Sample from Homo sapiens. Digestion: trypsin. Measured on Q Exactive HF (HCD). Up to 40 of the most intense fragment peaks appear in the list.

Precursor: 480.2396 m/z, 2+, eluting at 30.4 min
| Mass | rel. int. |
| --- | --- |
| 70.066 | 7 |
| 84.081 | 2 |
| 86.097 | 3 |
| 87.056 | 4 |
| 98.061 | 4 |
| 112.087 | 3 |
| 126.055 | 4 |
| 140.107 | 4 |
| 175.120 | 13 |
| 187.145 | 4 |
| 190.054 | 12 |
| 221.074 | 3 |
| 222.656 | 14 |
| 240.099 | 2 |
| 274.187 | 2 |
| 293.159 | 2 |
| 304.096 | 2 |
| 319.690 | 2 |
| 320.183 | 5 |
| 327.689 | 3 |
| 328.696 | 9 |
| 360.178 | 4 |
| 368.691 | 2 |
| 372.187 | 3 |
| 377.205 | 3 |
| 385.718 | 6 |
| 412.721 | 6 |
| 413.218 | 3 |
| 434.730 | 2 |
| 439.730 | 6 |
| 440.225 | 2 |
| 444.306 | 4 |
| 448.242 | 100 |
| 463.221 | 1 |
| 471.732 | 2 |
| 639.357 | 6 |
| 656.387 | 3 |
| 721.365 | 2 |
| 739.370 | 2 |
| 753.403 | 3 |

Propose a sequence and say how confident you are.
[Acetyl]-M[Oxidation]NPDLRR (prob. 98%)

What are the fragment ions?
448.242 → p-CH4SO^2
175.120 → y1
190.054 → b1
328.696 → y5^2
70.066 → P immonium
639.357 → y5-NH3
385.718 → y6^2
320.183 → y5-NH3^2
87.056 → N immonium
444.306 → y3
377.205 → y6-NH3^2
112.087 → R-NH3 immonium
86.097 → L/I immonium
656.387 → y5
753.403 → y6-NH3
721.365 → b6-CH4SO
240.099 → b2-CH4SO
319.690 → y5-H2O^2
304.096 → b2
471.732 → p-NH3^2

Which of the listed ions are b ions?
b1 and b2.